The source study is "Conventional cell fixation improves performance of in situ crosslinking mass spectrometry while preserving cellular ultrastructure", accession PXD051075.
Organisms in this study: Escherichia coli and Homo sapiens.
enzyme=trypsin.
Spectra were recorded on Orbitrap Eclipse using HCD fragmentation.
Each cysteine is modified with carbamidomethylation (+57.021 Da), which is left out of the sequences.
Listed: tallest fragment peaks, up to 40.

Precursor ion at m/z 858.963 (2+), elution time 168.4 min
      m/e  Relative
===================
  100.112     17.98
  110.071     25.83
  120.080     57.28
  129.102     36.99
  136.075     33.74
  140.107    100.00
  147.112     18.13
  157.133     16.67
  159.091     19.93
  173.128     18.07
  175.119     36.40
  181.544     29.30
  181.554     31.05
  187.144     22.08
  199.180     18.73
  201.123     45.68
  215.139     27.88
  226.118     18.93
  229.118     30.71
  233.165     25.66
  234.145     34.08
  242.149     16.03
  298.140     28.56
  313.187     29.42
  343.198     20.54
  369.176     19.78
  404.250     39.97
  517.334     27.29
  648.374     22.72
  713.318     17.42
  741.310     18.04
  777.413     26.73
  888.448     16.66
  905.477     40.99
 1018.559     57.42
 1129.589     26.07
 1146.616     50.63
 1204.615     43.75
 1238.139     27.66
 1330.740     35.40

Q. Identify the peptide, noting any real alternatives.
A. DLSAK[+56.0262]QLQEMLGLSK
Confidence in the match: 90%
Other possibilities: none

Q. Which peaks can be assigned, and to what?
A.
129.102	y1-H2O
147.112	y1
201.123	a2
229.118	b2
234.145	y2
242.149	int(QL)
298.140	b3-H2O
313.187	int(K[+56.0262]Q)
343.198	int(SAK[+56.0262])
369.176	b4-H2O
404.250	y4
517.334	y5
648.374	y6
777.413	y7
888.448	y8-NH3
905.477	y8
1018.559	y9
1129.589	y10-NH3
1146.616	y10
1330.740	y11

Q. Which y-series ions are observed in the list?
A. y1, y2, y4, y5, y6, y7, y8, y9, y10 and y11.

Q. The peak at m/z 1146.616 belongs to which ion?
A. The signal at m/z 1146.616 corresponds to y10, namely the last 10 residues (QLQEMLGLSK), charge 1+.

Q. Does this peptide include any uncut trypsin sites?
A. None present.

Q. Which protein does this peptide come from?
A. Protein transport protein Sec23A (SEC23A, Q15436, Homo sapiens), residues 194 to 208.